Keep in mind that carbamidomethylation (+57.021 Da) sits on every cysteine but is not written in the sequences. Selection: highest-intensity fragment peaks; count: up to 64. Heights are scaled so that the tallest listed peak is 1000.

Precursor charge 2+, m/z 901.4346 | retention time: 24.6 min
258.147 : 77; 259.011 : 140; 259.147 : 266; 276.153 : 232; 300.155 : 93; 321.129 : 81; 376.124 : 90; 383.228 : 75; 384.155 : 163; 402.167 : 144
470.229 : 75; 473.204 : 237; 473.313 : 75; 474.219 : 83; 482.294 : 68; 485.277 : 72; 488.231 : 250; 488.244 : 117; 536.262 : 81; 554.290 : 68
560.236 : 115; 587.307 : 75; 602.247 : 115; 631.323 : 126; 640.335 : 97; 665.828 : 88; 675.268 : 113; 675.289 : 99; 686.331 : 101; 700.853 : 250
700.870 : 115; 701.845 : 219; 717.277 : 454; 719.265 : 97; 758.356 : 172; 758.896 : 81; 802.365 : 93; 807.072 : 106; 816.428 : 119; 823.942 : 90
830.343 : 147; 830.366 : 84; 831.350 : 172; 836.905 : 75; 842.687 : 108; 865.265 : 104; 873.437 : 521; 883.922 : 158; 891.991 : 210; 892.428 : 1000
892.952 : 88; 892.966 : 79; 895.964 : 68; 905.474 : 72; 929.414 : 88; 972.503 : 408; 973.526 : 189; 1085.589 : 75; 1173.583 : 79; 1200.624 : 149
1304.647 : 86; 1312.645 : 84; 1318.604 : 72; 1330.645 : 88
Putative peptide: [Delta:H(2)C(2)]-M[Oxidation]LDAEDIVGTARPDEK
Confidence: fairly confident, 90%
Modifications: an acetaldehyde adduct on the N-terminus and oxidation on M1
Precursor mass error: -1.0 ppm
Cleavages seen: 10 of 15
Taxon: Homo sapiens
Assigned peaks:
m/z 258.147: y2-18
m/z 259.147: a2
m/z 276.153: y2
m/z 300.155: internal-LDA
m/z 384.155: b3-18
m/z 402.167: b3
m/z 470.229: y4-18
m/z 473.204: b4
m/z 488.231: y4
m/z 602.247: b5
m/z 700.853: y13^2+
m/z 717.277: b6
m/z 758.356: y14^2+
m/z 802.365: a7
m/z 816.428: y7
m/z 830.366: b7
m/z 873.437: y8
m/z 892.428: precursor-18^2+
m/z 929.414: b8
m/z 972.503: y9
m/z 1085.589: y10
m/z 1200.624: y11
m/z 1312.645: y12-17

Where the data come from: The material is from Homo sapiens. Immunoprecipitation coupled to mass spectrometry was used to find proteins interacting with Golm1 (GP73). A high-affinity anti-Golm1 monoclonal antibody or control IgG was used to pull down proteins from human cell line lysates, and proteins enriched in or exclusive to the Golm1 pull-down were considered putative partners. Sample details: strain: HIEC-6; treatment: control IgG pull-down; extract: immunoprecipitation. For digestion, trypsin was used. Measured on Bruker Daltonics timsTOF series.